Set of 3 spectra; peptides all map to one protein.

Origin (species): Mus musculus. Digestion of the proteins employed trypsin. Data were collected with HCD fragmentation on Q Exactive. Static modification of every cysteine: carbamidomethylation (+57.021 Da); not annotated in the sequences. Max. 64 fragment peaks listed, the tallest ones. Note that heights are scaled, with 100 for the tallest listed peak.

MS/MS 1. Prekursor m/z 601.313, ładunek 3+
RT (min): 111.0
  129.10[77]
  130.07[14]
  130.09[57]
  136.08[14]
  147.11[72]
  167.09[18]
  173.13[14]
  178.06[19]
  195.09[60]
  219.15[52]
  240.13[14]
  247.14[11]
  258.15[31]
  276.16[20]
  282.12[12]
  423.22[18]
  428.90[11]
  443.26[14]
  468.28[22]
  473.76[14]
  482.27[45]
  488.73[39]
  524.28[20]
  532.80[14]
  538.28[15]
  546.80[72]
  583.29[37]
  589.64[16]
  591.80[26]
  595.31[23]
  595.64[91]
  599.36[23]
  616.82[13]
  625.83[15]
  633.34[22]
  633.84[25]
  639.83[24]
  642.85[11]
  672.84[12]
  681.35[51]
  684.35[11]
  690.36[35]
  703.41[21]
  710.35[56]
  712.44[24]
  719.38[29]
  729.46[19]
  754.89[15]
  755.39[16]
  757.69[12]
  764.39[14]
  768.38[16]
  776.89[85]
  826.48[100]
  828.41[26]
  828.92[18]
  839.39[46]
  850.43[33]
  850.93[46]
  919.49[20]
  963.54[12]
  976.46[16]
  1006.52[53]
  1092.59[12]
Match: LREISLNHEWTFEK
Chance of being right: 99%
Assigned peaks: 129.10 [y1-H2O], 130.07 [y2-NH3++], 130.09 [y1-NH3], 147.11 [y1], 258.15 [y2-H2O], 276.16 [y2], 423.22 [y3], 473.76 [b8-NH3++], 482.27 [b8++], 488.73 [y7++], 524.28 [y4], 538.28 [b9-NH3++], 546.80 [b9++], 595.31 [p-H2O+++], 595.64 [p-NH3+++], 599.36 [b5], 639.83 [b10++], 681.35 [b11-H2O++], 690.36 [b11++], 710.35 [y5], 712.44 [b6], 754.89 [b12-H2O++], 755.39 [b12-NH3++], 826.48 [b7], 828.41 [b13++], 839.39 [y6], 963.54 [b8], 976.46 [y7], 1092.59 [b9]

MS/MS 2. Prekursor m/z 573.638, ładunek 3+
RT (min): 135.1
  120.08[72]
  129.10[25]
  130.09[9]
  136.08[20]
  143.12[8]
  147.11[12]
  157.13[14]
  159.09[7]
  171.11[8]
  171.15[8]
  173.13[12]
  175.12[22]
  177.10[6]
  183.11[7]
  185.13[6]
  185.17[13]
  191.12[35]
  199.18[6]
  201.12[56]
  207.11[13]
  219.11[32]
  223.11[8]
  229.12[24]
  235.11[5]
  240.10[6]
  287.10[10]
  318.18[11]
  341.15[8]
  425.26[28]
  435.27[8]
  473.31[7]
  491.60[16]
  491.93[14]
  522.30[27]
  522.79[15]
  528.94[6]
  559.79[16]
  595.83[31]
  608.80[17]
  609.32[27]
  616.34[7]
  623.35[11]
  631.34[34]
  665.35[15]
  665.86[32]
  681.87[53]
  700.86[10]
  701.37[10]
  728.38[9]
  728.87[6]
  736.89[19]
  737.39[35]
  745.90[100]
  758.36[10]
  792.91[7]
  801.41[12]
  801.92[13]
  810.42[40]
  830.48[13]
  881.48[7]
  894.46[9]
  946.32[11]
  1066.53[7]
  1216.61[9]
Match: VEQTAFSFLRDHLR
Chance of being right: 99%
Assigned peaks: 120.08 [imm. F], 175.12 [y1], 191.12 [internal AF-CO], 201.12 [a2], 207.11 [internal FS-CO], 219.11 [internal AF], 229.12 [b2], 235.11 [internal FS], 425.26 [y3], 522.30 [y8++], 595.83 [y9++], 631.34 [y10++], 681.87 [y11++], 736.89 [y12-H2O++], 737.39 [y12-NH3++], 745.90 [y12++], 801.41 [y13-H2O++], 801.92 [y13-H2O++ 13C], 810.42 [y13++]

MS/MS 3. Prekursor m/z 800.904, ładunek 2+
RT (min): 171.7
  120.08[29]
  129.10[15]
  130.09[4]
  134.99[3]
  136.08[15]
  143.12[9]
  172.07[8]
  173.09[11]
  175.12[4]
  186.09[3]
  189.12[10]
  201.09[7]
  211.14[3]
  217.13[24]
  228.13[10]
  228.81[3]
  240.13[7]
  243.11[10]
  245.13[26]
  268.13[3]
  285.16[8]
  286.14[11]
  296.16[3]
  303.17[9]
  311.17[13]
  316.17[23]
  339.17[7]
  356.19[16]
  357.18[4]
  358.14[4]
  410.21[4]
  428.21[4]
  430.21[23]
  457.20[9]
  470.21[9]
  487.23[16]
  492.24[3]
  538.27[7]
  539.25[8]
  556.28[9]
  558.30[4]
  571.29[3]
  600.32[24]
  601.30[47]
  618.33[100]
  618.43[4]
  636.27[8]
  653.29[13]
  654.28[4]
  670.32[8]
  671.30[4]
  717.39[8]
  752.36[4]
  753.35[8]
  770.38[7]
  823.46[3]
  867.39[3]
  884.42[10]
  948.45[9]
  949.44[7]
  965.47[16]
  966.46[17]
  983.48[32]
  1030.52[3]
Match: EALNQDVNVPFANGI
Chance of being right: 99%
Assigned peaks: 120.08 [imm. F], 172.07 [internal NG], 173.09 [a2], 186.09 [internal AN], 189.12 [y2], 201.09 [b2], 217.13 [internal PF-CO], 228.13 [internal LN], 243.11 [internal NQ], 245.13 [internal PF], 285.16 [y3-H2O], 286.14 [y3-NH3], 296.16 [b3-H2O], 303.17 [y3], 311.17 [internal NVP], 316.17 [internal PFA], 356.19 [y4-H2O], 357.18 [y4-NH3], 358.14 [internal NQD], 410.21 [b4-H2O], 428.21 [b4], 430.21 [internal PFAN], 457.20 [internal NQDV], 487.23 [internal PFANG], 538.27 [b5-H2O], 539.25 [b5-NH3], 556.28 [b5], 601.30 [y6-NH3], 618.33 [y6], 653.29 [b6-H2O], 654.28 [b6-NH3], 671.30 [b6], 717.39 [y7], 752.36 [b7-H2O], 753.35 [b7-NH3], 770.38 [b7], 867.39 [b8-NH3], 884.42 [b8], 965.47 [b9-H2O], 966.46 [b9-NH3], 983.48 [b9]

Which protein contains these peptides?
Volume-regulated anion channel subunit LRRC8D (Lrrc8d, Q8BGR2).

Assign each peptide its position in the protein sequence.
LREISLNHEWTFEK (447-460), VEQTAFSFLRDHLR (528-541), EALNQDVNVPFANGI (845-859).

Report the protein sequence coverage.
43 of its 859 residues (5%).